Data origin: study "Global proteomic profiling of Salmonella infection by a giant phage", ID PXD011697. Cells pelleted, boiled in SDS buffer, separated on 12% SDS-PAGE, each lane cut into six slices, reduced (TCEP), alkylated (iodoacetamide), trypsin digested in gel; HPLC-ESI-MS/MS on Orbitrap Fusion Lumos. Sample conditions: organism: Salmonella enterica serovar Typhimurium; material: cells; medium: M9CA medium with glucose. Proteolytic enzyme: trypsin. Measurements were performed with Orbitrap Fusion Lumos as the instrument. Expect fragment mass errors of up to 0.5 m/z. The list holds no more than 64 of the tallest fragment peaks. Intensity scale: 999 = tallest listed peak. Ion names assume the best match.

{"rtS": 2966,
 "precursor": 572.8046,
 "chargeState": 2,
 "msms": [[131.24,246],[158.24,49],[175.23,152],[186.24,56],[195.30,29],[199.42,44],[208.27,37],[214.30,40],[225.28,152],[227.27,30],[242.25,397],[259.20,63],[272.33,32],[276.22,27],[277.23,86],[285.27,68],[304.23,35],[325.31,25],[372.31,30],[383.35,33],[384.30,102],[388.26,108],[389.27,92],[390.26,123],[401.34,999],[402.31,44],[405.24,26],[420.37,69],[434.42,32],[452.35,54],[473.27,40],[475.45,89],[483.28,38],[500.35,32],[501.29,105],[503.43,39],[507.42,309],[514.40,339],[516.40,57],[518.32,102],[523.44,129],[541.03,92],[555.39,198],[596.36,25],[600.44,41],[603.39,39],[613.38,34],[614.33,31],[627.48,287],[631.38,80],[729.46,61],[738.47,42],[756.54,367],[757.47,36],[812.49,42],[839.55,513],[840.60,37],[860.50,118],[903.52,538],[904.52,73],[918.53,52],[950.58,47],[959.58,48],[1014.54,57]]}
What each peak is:
175.23,y1
304.23,y2
401.34,y3
514.40,y4
627.48,y5
756.54,y6
903.52,y7
452.35,y7^2
516.40,y8^2
242.25,b2
389.27,b3
518.32,b4
631.38,b5
158.24,y1-NH3
383.35,y3-H2O
384.30,y3-NH3
738.47,y6-H2O
1014.54,y8-NH3
507.42,y8-H2O^2
225.28,b2-NH3
372.31,b3-NH3
500.35,b4-H2O
501.29,b4-NH3
613.38,b5-H2O
214.30,a2
603.39,a5
402.31,y3 iso1
757.47,y6 iso1
904.52,y7 iso1
Sequence: LQM(ox)ELLPER
P(correct): 0.50
Lower-ranked matches: LQM(ox)ELIPER (confidence 0.50)
The I/L forms fit the peaks equally well.
Measured neutral mass: 1143.595 Da